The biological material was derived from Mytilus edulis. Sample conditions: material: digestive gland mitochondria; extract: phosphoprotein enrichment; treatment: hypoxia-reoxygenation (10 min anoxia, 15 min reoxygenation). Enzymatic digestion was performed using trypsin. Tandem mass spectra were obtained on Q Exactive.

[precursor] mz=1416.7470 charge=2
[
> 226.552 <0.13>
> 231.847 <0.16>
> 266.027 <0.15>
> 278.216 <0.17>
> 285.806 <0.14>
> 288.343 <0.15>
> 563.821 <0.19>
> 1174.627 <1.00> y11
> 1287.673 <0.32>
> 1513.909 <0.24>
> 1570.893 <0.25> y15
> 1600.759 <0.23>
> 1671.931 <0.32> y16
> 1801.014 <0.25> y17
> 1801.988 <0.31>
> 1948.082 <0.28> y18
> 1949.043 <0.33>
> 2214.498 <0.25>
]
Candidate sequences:
#1 TPNPSSTSLFETGLLISSGLFVTQAHK (60%)
#2 none of these (40%)
Observed mass: 2831.479 Da